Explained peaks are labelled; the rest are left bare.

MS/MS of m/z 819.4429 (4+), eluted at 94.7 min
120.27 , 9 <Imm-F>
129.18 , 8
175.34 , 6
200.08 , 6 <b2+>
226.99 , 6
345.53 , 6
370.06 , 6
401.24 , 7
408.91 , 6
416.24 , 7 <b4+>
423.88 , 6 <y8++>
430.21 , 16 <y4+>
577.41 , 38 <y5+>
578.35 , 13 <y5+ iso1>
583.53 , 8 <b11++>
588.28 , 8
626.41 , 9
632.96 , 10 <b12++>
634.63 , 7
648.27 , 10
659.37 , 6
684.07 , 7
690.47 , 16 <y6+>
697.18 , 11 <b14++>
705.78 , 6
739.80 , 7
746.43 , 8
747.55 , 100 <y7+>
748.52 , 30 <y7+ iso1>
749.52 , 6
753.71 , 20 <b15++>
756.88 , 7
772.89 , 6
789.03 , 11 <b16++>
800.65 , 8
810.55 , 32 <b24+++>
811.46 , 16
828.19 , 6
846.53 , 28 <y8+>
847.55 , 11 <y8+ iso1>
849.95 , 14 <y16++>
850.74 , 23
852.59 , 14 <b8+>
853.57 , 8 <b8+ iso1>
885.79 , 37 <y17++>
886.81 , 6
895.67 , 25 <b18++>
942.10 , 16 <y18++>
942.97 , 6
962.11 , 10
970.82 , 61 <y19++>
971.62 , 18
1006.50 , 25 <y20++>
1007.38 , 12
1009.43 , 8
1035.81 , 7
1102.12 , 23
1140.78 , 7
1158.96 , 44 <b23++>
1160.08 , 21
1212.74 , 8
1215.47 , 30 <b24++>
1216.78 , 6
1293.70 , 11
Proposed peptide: AKTDPEPLPSEVAGLAGRPEADNLVGIFAALR - 99%
Modifications: none
Calculated mass: 3273.7357 Da
Precursor error: +2.1 ppm
Backbone bonds with an ion: 16 of 31
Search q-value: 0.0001
Protein match: Tryptophan--tRNA ligase (trpS, Q8RP97)
Residues whose order the peaks leave open: A1-K2, T3-D4, P5-L8, P9-E11, G17-R18, P19-N23, A29-R32

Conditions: Organism(s): Methylorubrum extorquens PA1. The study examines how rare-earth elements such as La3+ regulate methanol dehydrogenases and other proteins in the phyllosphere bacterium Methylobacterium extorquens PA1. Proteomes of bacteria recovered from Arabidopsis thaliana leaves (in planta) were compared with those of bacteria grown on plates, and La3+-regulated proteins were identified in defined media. The sample: strain: PA1; material: bacterial cells. Digestion of the proteins employed trypsin. Instrument = Orbitrap Fusion; fragmentation = HCD. The fragment scans are low resolution (about ±0.5 m/z).